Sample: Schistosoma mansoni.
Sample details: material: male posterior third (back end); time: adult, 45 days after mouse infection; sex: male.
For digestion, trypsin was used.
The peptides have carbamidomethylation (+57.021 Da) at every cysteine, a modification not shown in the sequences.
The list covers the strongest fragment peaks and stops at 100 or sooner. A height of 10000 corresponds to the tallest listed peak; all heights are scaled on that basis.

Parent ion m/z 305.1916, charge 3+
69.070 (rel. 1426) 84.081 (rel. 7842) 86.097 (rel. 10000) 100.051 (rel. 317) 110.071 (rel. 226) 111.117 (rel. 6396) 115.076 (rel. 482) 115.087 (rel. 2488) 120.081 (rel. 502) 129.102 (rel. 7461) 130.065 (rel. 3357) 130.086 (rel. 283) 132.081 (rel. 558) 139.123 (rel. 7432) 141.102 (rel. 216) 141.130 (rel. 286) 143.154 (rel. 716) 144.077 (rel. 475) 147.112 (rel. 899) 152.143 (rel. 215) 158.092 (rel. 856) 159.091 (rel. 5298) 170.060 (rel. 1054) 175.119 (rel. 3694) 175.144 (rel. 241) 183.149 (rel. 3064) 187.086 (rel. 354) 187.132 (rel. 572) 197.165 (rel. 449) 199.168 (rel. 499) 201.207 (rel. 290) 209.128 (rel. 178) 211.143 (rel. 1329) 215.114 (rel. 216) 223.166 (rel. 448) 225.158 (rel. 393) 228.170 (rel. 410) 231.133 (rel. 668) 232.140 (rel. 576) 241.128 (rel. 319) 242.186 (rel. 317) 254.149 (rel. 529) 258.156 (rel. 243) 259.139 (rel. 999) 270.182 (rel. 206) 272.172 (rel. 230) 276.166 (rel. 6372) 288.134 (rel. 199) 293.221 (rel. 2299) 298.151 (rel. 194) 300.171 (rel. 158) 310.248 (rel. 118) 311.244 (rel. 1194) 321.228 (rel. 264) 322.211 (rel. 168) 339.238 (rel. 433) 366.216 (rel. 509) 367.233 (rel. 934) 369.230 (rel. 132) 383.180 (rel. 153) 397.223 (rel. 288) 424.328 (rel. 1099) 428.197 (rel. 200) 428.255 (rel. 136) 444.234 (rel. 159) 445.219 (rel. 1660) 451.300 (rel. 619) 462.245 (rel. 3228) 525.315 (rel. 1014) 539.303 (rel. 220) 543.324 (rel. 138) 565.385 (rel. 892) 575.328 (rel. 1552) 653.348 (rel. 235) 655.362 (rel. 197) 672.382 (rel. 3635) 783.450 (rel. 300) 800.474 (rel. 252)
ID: LKPLWTR - secure, 99%
Elemental formula: C44H72N12O9
Calculated mass: 912.5545 Da
Explained intensity: 48%
Bonds covered: 6 of 6
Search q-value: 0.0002
Neutral mass: 912.553 Da
Residues the ladder does not order: none
Peak identities:
86.10,imm. L/I
84.08,imm. K-NH3
276.17,y2
159.09,imm. W
175.12,y1
672.38,y5
462.25,y3
445.22,y3-NH3
575.33,y4
311.24,a3
525.32,internal KPLW
259.14,y2-NH3
158.09,y1-NH3
339.24,b3
225.16,b2-NH3
242.19,b2
783.45,y6-NH3
397.22,internal PLW
321.23,b3-H2O
800.47,y6
258.16,y2-H2O
322.21,b3-NH3
444.23,y3-H2O